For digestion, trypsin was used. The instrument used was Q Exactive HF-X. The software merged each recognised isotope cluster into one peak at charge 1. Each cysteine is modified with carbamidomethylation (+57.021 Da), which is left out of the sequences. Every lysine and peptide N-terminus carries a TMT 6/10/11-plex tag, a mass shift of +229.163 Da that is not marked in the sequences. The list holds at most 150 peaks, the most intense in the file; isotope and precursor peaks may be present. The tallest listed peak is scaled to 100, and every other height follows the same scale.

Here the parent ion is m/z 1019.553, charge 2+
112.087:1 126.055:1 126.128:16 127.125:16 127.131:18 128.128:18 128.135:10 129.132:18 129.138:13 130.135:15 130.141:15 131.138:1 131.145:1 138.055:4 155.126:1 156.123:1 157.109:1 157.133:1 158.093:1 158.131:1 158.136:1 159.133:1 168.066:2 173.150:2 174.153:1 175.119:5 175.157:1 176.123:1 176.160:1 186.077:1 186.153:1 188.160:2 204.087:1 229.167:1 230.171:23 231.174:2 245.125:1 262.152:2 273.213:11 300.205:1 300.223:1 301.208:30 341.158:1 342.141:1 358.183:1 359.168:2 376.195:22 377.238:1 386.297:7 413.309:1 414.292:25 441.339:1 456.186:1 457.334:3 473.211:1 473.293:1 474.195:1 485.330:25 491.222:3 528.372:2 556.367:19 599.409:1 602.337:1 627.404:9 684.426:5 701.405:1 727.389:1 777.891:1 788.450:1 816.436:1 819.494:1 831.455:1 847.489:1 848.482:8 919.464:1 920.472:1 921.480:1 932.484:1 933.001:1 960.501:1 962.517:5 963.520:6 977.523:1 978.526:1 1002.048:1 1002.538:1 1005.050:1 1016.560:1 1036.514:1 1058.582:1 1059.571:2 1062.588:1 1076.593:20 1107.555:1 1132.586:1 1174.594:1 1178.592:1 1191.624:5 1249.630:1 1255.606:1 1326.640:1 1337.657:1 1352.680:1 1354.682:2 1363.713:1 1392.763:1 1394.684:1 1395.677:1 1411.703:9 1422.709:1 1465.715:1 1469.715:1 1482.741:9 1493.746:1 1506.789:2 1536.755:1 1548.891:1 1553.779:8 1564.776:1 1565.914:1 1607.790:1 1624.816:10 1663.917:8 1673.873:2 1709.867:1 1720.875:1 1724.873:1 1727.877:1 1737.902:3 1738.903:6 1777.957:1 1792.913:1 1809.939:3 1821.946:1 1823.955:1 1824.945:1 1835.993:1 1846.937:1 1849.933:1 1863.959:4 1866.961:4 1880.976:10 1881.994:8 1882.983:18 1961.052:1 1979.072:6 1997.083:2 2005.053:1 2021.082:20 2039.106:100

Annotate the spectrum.
301.208 b1, 485.330 b3, 414.292 b2, 230.171 intact tag, 376.195 y3, 1076.593 y7, 556.367 b4, 127.131 reporter ion, 128.128 reporter ion, 129.132 reporter ion, 127.125 reporter ion, 126.128 reporter ion, 130.141 reporter ion, 130.135 reporter ion, 129.138 reporter ion, 273.213 a1, 128.135 reporter ion, 1624.816 y13, 1482.741 y11, 627.404 b5, 1411.703 y10, 1553.779 y12, 848.482 y5, 386.297 a2, 1738.903 y14 isotope, 1191.624 y8, 175.119 y1, 962.517 b8, 684.426 b6, 457.334 a3, 1737.902 y14, 491.222 y4, 1059.571 y7-NH3, 528.372 a4, 231.174 intact tag isotope, 262.152 y2, 359.168 y3-NH3, 1354.682 y9, 1465.715 y11-NH3, 1174.594 y8-NH3, 1607.790 y13-NH3, 819.494 a7, 599.409 a5, 1536.755 y12-NH3, 1720.875 y14-NH3, 112.087 R-NH3 immonium, 131.138 reporter ion, 474.195 y4-NH3, 847.489 b7, 960.501 y6-NH3, 977.523 y6, 701.405 internal DVEK, 131.145 reporter ion, 358.183 y3-H2O, 831.455 y5-NH3, 1394.684 y10-NH3, 158.093 y1-NH3, 1337.657 y9-NH3, 245.125 y2-NH3, 473.211 y4-H2O, 157.109 y1-H2O, 473.293 internal KN[Deamidated], 176.123 y1 isotope, 602.337 internal EKN[Deamidated], 1058.582 y7-H2O

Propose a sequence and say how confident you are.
{"ALAAAGYDVEKN[Deamidated]NSR": 0.99}